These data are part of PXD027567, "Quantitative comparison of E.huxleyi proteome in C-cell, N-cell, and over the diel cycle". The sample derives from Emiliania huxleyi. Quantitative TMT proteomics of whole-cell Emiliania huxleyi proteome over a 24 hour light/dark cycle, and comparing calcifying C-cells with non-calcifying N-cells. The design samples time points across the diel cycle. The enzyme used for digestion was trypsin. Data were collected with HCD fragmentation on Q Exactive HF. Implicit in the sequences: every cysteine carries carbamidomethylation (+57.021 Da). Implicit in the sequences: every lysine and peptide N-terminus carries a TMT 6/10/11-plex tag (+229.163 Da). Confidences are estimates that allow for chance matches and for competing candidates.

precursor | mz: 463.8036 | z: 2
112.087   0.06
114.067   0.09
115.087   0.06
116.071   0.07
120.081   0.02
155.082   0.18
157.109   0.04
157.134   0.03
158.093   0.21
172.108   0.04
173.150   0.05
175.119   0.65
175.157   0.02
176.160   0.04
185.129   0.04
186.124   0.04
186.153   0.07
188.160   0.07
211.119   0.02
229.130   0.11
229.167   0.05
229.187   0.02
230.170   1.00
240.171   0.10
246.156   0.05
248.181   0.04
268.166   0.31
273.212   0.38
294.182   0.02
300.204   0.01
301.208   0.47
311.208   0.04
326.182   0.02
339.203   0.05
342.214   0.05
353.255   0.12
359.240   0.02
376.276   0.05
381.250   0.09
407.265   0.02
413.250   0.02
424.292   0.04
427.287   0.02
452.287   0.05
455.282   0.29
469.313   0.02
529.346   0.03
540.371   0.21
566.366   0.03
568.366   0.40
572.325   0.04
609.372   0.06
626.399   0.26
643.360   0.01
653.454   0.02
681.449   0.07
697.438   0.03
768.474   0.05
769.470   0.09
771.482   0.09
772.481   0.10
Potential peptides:
1. APGIIAR - 0.80
2. APGLLAR - 0.20
Peaks accounted for (top candidate): {"R-NH3 immonium": 112.087, "internal PG": 155.082, "y1-H2O": 157.109, "internal IA-CO": 157.134, "y1-NH3": 158.093, "y1": 175.119, "internal IA": 185.129, "y2-NH3": 229.130, "tag ion": 230.170, "y2": 246.156, "internal PGI": 268.166, "a1": 273.212, "b1": 301.208, "y3-NH3": 342.214, "y3": 359.240, "internal PGII": 381.250, "a3": 427.287, "internal PGIIA": 452.287, "b3": 455.282, "y5": 529.346, "a4": 540.371, "b4": 568.366, "y6-NH3": 609.372, "y6": 626.399, "a5": 653.454, "b5": 681.449}